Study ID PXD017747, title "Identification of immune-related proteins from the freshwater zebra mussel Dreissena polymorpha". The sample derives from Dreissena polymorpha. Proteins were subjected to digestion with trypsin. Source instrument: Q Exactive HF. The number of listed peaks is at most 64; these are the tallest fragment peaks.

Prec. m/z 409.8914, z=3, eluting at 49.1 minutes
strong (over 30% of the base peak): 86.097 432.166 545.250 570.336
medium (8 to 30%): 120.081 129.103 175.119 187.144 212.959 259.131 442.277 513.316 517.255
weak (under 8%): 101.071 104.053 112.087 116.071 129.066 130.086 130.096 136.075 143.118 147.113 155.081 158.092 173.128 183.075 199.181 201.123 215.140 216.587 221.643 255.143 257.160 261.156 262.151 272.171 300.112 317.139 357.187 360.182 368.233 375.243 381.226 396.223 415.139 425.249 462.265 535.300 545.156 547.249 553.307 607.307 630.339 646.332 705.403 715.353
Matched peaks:
m/z 175.12: y1
m/z 442.28: y4
m/z 221.64: y4++
m/z 513.32: y5
m/z 257.16: y5++
m/z 570.34: y6
m/z 317.14: b2
m/z 432.17: b3
m/z 216.59: b3++
m/z 545.25: b4
m/z 715.35: b6
m/z 158.09: y1-NH3
m/z 425.25: y4-NH3
m/z 553.31: y6-NH3
m/z 300.11: b2-NH3
m/z 415.14: b3-NH3
m/z 517.26: a4
m/z 101.07: internal-GA-CO
m/z 129.07: internal-GA
m/z 155.08: internal-T[Dehydrated]A
m/z 86.10: imm. L/I
m/z 112.09: imm. R-NH3
Putative IDs:
1) C[Carbamidomethyl]RDIIGALT[Dehydrated]AR (prob. 0.85)
Modified residues: carbamidomethylation on C1 and dehydration on T9; Theoretical neutral mass: 1226.6554 Da; Explained intensity: 73%; Backbone bonds with an ion: 7 of 10; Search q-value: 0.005; Observed mass: 1226.652 Da; Residues whose order the peaks leave open: C1-R2, L8-A10